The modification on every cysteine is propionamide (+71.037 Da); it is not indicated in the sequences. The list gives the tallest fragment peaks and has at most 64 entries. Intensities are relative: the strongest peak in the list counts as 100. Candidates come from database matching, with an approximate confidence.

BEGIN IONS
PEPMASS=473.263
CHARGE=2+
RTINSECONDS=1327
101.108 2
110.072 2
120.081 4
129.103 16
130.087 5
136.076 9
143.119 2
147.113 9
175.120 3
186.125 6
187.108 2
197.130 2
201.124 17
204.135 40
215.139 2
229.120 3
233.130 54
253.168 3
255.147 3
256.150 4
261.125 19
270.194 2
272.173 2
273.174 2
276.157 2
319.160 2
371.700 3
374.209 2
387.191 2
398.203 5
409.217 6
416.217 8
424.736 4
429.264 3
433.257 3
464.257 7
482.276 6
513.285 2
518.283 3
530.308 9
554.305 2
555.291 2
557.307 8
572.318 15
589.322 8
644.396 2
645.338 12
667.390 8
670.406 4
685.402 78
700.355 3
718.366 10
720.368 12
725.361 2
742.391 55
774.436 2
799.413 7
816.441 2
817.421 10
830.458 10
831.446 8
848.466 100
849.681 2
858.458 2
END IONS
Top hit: PYLRPDGK [almost certain, 99%]
PTMs: none
Matched intensity: 78%
Backbone bonds with an ion: 7 of 7
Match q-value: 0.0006
Residues the ladder does not order: none
Labelled peaks:
  101.108 imm(K)
  129.103 y1-H2O
  130.087 y1-NH3
  136.076 imm(Y)
  147.113 y1
  186.125 y2-H2O
  187.108 y2-NH3
  204.135 y2
  233.130 a2
  261.125 b2
  270.194 internal LR
  319.160 y3
  371.700 b6++
  374.209 b3
  398.203 y4-H2O
  416.217 y4
  424.736 y7++
  433.257 internal YLR
  464.257 parent-H2O++
  482.276 internal LRPD
  513.285 b4-NH3
  530.308 b4
  554.305 y5-H2O
  555.291 y5-NH3
  572.318 y5
  667.390 y6-H2O
  685.402 y6
  725.361 b6-NH3
  742.391 b6
  799.413 b7
  830.458 y7-H2O
  831.446 y7-NH3
  848.466 y7

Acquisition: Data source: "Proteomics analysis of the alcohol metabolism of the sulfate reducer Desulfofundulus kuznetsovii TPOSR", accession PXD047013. Sample species: Desulfofundulus sp. TPOSR. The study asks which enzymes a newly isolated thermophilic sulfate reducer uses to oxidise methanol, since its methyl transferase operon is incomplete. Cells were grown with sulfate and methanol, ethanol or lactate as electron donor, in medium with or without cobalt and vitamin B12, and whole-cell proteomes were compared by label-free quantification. Experimental condition: strain: TPOSR (DSM 110707); genome: GCF_011393055.1; material: cells; treatment: lactate (20 mM) as electron donor; time: mid-exponential phase. Digested with trypsin. Acquisition details: instrument Orbitrap Exploris 480, fragmentation HCD.